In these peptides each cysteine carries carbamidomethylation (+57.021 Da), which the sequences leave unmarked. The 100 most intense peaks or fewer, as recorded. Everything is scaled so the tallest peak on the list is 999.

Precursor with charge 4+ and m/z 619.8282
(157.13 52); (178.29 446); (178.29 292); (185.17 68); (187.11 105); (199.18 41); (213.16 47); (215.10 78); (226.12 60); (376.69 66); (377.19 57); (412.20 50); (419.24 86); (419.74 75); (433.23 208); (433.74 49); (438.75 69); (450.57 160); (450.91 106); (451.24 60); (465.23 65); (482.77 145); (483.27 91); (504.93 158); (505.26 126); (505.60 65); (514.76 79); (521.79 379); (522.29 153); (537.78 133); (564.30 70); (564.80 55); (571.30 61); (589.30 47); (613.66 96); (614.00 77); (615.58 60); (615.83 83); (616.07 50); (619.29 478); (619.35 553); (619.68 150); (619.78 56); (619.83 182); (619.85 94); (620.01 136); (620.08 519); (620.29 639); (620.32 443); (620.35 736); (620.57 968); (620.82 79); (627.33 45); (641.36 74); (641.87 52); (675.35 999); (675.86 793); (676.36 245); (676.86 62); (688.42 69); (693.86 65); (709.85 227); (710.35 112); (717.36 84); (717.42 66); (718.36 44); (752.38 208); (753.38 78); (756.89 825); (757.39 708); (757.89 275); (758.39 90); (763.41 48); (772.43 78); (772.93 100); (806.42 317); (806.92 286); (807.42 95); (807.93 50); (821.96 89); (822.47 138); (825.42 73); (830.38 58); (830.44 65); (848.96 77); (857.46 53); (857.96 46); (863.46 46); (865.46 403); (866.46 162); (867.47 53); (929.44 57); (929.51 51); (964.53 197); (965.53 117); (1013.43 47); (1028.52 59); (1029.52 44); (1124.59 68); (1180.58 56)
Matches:
  LPHFEQLVYPQWLHDLQQGK (confident, 99%)
Elemental formula: C117H170N30O30; Theoretical neutral mass: 2475.2699 Da; Intensity explained: 58%; Backbone bonds with an ion: 6 of 19; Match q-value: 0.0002; Protein: Thiosulfate sulfurtransferase YnjE (ynjE, P78067); Protein positions: 139-158; Species: Escherichia coli; Neutral mass: 2475.284 Da
Peaks accounted for: 185.17 int. LV-CO, 187.11 y2-NH3, 213.16 int. LV, 226.12 int. PQ, 376.69 b6²⁺, 377.19 b6²⁺ M+1, 412.20 int. PQW, 433.23 b7²⁺, 433.74 b7²⁺ M+1, 450.57 y11³⁺, 450.91 y11³⁺ M+1, 451.24 y11³⁺ M+2, 482.77 b8²⁺, 483.27 b8²⁺ M+1, 504.93 y12³⁺, 505.26 y12³⁺ M+1, 505.60 y12³⁺ M+2, 564.30 b9²⁺, 564.80 b9²⁺ M+1, 619.83 p⁴⁺, 620.08 p⁴⁺ M+1, 620.32 p⁴⁺ M+2, 620.57 p⁴⁺ M+3, 675.35 y11²⁺, 675.86 y11²⁺ M+1, 676.36 y11²⁺ M+2, 676.86 y11²⁺ M+3, 752.38 b6, 753.38 b6 M+1, 756.89 y12²⁺, 757.39 y12²⁺ M+1, 757.89 y12²⁺ M+2, 758.39 y12²⁺ M+3, 806.42 y13²⁺, 806.92 y13²⁺ M+1, 807.42 y13²⁺ M+2, 807.93 y13²⁺ M+3, 825.42 y7, 865.46 b7, 866.46 b7 M+1, 867.47 b7 M+2, 964.53 b8, 965.53 b8 M+1, 1124.59 y9

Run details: The sample was prepared from Escherichia coli. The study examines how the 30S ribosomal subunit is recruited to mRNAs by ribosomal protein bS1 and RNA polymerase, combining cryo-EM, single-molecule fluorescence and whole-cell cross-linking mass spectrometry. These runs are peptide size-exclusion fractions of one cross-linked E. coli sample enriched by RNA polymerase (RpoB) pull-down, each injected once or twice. Sample details: fraction: peptide SEC fraction 8. The protein sample was treated with trypsin for digestion. Precursors were fragmented using HCD; instrument: Orbitrap Fusion Lumos.